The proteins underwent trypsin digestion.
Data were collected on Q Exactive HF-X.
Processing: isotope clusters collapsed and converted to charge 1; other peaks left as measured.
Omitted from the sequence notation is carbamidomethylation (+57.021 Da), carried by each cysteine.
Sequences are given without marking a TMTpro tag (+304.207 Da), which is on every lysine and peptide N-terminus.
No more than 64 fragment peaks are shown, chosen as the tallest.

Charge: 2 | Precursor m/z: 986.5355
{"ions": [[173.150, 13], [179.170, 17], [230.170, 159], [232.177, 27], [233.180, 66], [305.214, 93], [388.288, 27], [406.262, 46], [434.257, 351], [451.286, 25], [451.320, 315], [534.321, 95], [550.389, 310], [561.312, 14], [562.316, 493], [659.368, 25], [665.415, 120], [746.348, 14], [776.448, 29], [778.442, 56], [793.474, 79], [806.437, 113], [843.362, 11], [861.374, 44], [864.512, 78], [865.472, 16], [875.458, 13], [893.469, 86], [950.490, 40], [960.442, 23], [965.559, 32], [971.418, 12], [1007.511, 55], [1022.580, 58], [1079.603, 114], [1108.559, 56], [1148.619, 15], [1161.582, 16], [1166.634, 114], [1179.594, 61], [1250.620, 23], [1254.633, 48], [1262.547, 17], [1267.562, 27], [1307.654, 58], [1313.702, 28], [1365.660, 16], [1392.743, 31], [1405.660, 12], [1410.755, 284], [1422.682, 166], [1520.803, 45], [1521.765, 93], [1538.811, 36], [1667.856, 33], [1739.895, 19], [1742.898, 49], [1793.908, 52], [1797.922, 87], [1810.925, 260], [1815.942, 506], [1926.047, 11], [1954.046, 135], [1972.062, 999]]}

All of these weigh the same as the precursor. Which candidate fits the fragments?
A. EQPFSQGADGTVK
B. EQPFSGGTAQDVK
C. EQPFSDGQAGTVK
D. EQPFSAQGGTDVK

EQPFSGGTAQDVK, candidate B.

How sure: 0.99
Fragment annotation: {"p": 1972.06, "b2": 562.32, "b1": 434.26, "y1": 451.32, "y2": 550.39, "y11": 1410.76, "b11": 1422.68, "y3": 665.42, "y8": 1079.60, "y9": 1166.63, "b4": 806.44, "a2": 534.32, "intact tag": 305.21, "b5": 893.47, "y4": 793.47, "y5": 864.51, "b9": 1179.59, "b10": 1307.65, "y7": 1022.58, "a4": 778.44, "b8": 1108.56, "b7": 1007.51, "a1": 406.26, "y12-H2O": 1520.80, "b6": 950.49, "y12": 1538.81, "y6": 965.56, "y11-H2O": 1392.74, "y4-NH3": 776.45, "y10": 1313.70, "b3": 659.37, "b9-H2O": 1161.58, "a5": 865.47, "y9-H2O": 1148.62, "b5-H2O": 875.46, "b11-NH3": 1405.66}